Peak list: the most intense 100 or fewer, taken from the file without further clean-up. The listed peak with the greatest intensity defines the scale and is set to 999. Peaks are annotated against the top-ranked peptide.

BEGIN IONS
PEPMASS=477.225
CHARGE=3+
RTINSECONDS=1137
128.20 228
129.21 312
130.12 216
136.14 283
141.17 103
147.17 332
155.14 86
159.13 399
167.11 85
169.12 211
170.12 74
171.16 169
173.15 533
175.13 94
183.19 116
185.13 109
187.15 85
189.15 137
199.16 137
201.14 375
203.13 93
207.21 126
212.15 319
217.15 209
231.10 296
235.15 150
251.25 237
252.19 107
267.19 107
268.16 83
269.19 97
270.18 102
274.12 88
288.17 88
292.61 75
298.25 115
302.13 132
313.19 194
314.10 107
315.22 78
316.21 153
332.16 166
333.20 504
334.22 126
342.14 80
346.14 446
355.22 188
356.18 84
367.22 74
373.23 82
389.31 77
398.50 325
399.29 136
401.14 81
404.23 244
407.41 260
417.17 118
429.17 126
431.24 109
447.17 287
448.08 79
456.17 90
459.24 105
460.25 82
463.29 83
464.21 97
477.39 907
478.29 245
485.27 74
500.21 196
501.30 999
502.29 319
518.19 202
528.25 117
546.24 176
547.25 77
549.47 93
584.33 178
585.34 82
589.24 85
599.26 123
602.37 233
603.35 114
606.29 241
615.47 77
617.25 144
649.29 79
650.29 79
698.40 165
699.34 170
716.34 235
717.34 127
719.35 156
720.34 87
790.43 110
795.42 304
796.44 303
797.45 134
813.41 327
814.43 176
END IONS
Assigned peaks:
147.17,y(1)
333.20,y(2)
404.23,y(3)
501.30,y(4)
602.37,y(5)
716.34,y(6)
813.41,y(7)
407.41,y(7)^2+
615.47,y(11)^2+
201.14,b(2)
431.24,b(4)
546.24,b(5)
617.25,b(6)
129.21,y(1)-H2O
584.33,y(5)-H2O
528.25,b(5)-H2O
173.15,a(2)
288.17,a(3)
316.21,b(3) or y(2)-NH3
159.13,immonium W
502.29,y(4) isotope
547.25,b(5) isotope
603.35,y(5) isotope
717.34,y(6) isotope
814.43,y(7) isotope
Proposed sequence: VTDDDAPNTPAWK - 0.99
Molecular formula: C62H92N16O23 | Protein: Cadherin-1 (Cdh1, P09803) | Residues: 400-412 | Organism: Mus musculus

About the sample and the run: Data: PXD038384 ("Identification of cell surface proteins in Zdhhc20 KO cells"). The analysed material came from Mus musculus. Experimental condition: material: pancreatic cancer cells; genotype: wild type (parental); extract: cell surface biotinylation enrichment. Peptides were generated by digestion with trypsin. Note that the data were acquired on Orbitrap Fusion Lumos with HCD fragmentation. Fragment tolerance: 0.5 m/z.